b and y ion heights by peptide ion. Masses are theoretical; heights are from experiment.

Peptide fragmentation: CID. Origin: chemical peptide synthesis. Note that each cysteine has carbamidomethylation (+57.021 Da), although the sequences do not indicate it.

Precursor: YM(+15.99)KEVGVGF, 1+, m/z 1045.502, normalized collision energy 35
[
(311.106,352) "b2"
(322.176,34) "y3"
(379.198,58) "y4"
(439.201,418) "b3"
(478.266,187) "y5"
(568.244,1778) "b4"
(607.309,282) "y6"
(667.312,3271) "b5"
(724.333,1413) "b6"
(735.404,2118) "y7"
(823.402,9999) "b7"
(880.423,2499) "b8"
(882.439,73) "y8"
]

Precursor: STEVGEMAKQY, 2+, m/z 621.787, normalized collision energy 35
[
(182.081,1058) "y1"
(189.087,402) "b2"
(310.140,3059) "y2"
(318.130,1937) "b3"
(320.660,4) "y5++"
(385.181,14) "y6++"
(417.198,2505) "b4"
(438.235,4790) "y3"
(463.226,217) "y8++"
(467.221,319) "b9++"
(474.219,3305) "b5"
(509.272,2922) "y4"
(527.747,1225) "y9++"
(531.250,9999) "b10++"
(578.271,177) "y10++"
(603.262,2092) "b6"
(640.312,2534) "y5"
(734.303,1454) "b7"
(769.355,2235) "y6"
(805.340,4414) "b8"
(826.376,6508) "y7"
(925.445,2204) "y8"
(933.435,5971) "b9"
(1054.487,992) "y9"
(1061.493,7363) "b10"
]

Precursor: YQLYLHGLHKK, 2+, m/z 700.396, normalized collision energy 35
[
(275.208,2456) "y2"
(291.690,99) "y5++"
(292.129,5805) "b2"
(360.219,312) "y6++"
(405.213,3933) "b3"
(412.267,1599) "y3"
(416.761,272) "y7++"
(438.224,102) "b7++"
(494.766,23) "b8++"
(498.293,402) "y8++"
(525.351,859) "y4"
(554.835,6547) "y9++"
(563.296,1006) "b9++"
(568.277,1323) "b4"
(582.372,5512) "y5"
(618.864,1710) "y10++"
(627.343,9999) "b10++"
(681.361,1111) "b5"
(719.431,6288) "y6"
(818.420,4126) "b6"
(832.515,5834) "y7"
(875.441,950) "b7"
(988.525,2898) "b8"
(995.578,6601) "y8"
(1108.663,6967) "y9"
(1125.584,3352) "b9"
(1236.721,137) "y10"
(1253.679,1628) "b10"
]

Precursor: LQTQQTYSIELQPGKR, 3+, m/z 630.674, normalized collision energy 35
[
(242.150,669) "b2"
(293.177,10) "y5++"
(303.214,13) "y2"
(343.198,107) "b3"
(349.719,62) "y6++"
(360.235,31) "y3"
(414.240,40) "y7++"
(457.288,435) "y4"
(470.782,98) "y8++"
(471.256,98) "b4"
(514.298,105) "y9++"
(585.347,147) "y5"
(595.830,201) "y10++"
(599.315,80) "b5"
(646.354,405) "y11++"
(698.431,146) "y6"
(700.362,34) "b6"
(710.383,758) "y12++"
(774.412,1706) "y13++"
(824.936,9999) "y14++"
(827.473,161) "y7"
(858.452,15) "b15++"
(863.426,21) "b7"
(888.966,97) "y15++"
(940.557,32) "y8"
(950.458,9) "b8"
(1027.589,54) "y9"
(1063.542,17) "b9"
(1190.653,10) "y10"
(1192.584,45) "b10"
(1305.668,3) "b11"
(1419.759,8) "y12"
(1433.727,5) "b12"
]

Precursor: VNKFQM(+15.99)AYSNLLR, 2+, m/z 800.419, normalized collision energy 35
[
(288.203,362) "y2"
(342.214,657) "b3"
(383.216,63) "y6++"
(401.287,647) "y3"
(418.210,196) "b7++"
(489.282,2510) "b4"
(492.253,89) "y8++"
(515.330,886) "y4"
(543.258,41) "b9++"
(556.282,231) "y9++"
(600.279,600) "b10++"
(602.362,3750) "y5"
(617.341,1100) "b5"
(693.864,9999) "y11++"
(713.363,231) "b12++"
(750.885,4043) "y12++"
(764.376,1306) "b6"
(765.425,3684) "y6"
(835.413,724) "b7"
(836.462,3967) "y7"
(983.498,3830) "y8"
(998.476,1008) "b8"
(1085.508,401) "b9"
(1111.556,6108) "y9"
(1199.551,253) "b10"
(1258.625,6186) "y10"
(1312.635,265) "b11"
(1386.720,221) "y11"
(1425.719,975) "b12"
]

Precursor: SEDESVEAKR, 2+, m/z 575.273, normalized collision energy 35
[
(175.119,1564) "y1"
(217.082,2408) "b2"
(301.685,534) "y5++"
(303.214,1064) "y2"
(332.109,3654) "b3"
(345.201,464) "y6++"
(374.251,4289) "y3"
(409.722,3974) "y7++"
(461.151,3369) "b4"
(467.235,9999) "y8++"
(488.217,1170) "b9++"
(503.294,8359) "y4"
(531.757,4001) "y9++"
(548.183,6572) "b5"
(602.362,3767) "y5"
(647.252,1733) "b6"
(689.394,6708) "y6"
(776.294,1719) "b7"
(818.437,3017) "y7"
(847.332,275) "b8"
(933.464,3989) "y8"
(975.427,1033) "b9"
(1062.506,134) "y9"
]

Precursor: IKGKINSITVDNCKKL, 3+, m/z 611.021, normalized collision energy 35
[
(214.155,48) "b4++"
(242.186,440) "b2"
(260.197,394) "y2"
(274.665,80) "y4++"
(299.208,331) "b3"
(331.686,506) "y5++"
(371.235,258) "b7++"
(388.292,287) "y3"
(389.200,763) "y6++"
(427.303,368) "b4"
(427.777,368) "b8++"
(438.734,537) "y7++"
(540.387,483) "b5"
(545.800,8464) "y9++"
(548.323,405) "y4"
(585.348,890) "b11++"
(589.316,9999) "y10++"
(642.370,83) "b12++"
(646.337,495) "y11++"
(654.430,346) "b6"
(662.365,578) "y5"
(702.879,1719) "y12++"
(722.385,265) "b13++"
(741.462,3318) "b7"
(766.927,350) "y13++"
(777.392,1135) "y6"
(786.432,2144) "b14++"
(795.438,8548) "y14++"
(850.480,796) "b15++"
(854.546,329) "b8"
(859.485,4741) "y15++"
(876.461,450) "y7"
(955.594,99) "b9"
(977.508,916) "y8"
(1054.662,63) "b10"
(1090.593,375) "y9"
(1169.689,125) "b11"
(1177.625,27) "y10"
(1291.667,22) "y11"
(1589.868,9) "y14"
]

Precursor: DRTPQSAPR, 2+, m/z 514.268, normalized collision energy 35
[
(175.119,195) "y1"
(272.135,473) "b2"
(272.172,473) "y2"
(328.180,271) "y6++"
(343.167,149) "b6++"
(343.209,149) "y3"
(373.183,244) "b3"
(378.685,140) "b7++"
(378.704,140) "y7++"
(427.212,55) "b8++"
(430.241,283) "y4"
(456.754,9999) "y8++"
(470.236,132) "b4"
(558.299,122) "y5"
(598.294,219) "b5"
(655.352,622) "y6"
(685.326,118) "b6"
(756.363,1493) "b7"
(756.400,1493) "y7"
(853.416,109) "b8"
]

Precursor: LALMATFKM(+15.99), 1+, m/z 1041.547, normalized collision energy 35
[
(294.148,1012) "y2"
(298.213,236) "b3"
(429.253,754) "b4"
(441.217,5366) "y3"
(500.290,1754) "b5"
(542.264,6000) "y4"
(601.338,3010) "b6"
(613.301,4184) "y5"
(744.342,3737) "y6"
(748.406,9999) "b7"
(857.426,4316) "y7"
(876.501,6674) "b8"
(928.463,550) "y8"
]

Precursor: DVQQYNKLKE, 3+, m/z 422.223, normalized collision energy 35
[
(148.060,38) "y1"
(195.123,5) "y3++"
(215.103,948) "b2"
(259.171,56) "y4++"
(276.155,39) "y2"
(316.192,118) "y5++"
(343.161,122) "b3"
(389.239,93) "y3"
(397.724,373) "y6++"
(438.714,13) "b7++"
(461.753,1553) "y7++"
(471.220,27) "b4"
(495.256,14) "b8++"
(517.334,4106) "y4"
(525.783,9999) "y8++"
(559.304,37) "b9++"
(575.317,64) "y9++"
(631.377,11) "y5"
(634.283,25) "b5"
(748.326,13) "b6"
(794.441,21) "y6"
(876.421,3) "b7"
(989.505,22) "b8"
]